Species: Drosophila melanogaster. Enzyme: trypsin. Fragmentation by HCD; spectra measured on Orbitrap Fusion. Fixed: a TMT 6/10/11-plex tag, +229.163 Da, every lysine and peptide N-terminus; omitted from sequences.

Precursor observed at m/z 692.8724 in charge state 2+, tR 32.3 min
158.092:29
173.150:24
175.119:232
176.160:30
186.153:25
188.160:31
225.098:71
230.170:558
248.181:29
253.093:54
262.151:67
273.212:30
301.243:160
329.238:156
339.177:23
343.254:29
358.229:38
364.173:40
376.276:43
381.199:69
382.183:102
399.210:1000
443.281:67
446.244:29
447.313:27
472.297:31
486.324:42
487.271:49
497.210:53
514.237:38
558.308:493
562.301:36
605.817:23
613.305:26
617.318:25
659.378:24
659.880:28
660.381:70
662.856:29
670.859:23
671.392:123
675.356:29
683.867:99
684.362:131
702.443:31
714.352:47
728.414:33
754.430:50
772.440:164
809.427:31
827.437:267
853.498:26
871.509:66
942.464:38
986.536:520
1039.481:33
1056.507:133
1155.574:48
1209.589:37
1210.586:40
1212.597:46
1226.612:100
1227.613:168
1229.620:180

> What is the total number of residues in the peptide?
Peptide length = 10 residues.

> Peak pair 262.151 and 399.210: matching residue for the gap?
The distance between the peaks is 137.059, which fits the residue mass of histidine (H), 137.059.

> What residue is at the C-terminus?
Arginine, R.

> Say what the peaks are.
175.119 y1+ +R, 262.151 y2+ +S, 399.210 y3+ +H, 514.237 y4+ +D, 613.305 y5+ +V, 714.352 y6+ +T, 827.437 y7+ +L, 942.464 y8+ +D, 1056.507 y9+ +N, 329.238 b1+ +V, 443.281 b2+ +N, 558.308 b3+ +D, 671.392 b4+ +L, 772.440 b5+ +T, 871.509 b6+ +V, 986.536 b7+ +D, 562.301 b8++ +H, 605.817 b9++ +S, 158.092 y1-NH3+, 381.199 y3-H2O+, 382.183 y3-NH3+, 497.210 y4-NH3+, 809.427 y7-H2O+, 1039.481 y9-NH3+, 754.430 b5-H2O+, 853.498 b6-H2O+, 301.243 a1+, 683.867 precursor-H2O++, 684.362 precursor-NH3++, 225.098 int HS, 253.093 int DH, 230.170 cleaved tag

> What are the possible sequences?
VNDLTVDHSR
Estimated confidence: confident, 99%
Competing matches: none

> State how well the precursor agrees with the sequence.
theoretical_mz=692.8727; error=-0.5 ppm.

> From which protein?
Staphylococcal nuclease domain-containing protein 1 (Tudor-SN, Q9W0S7), residues 513 to 522.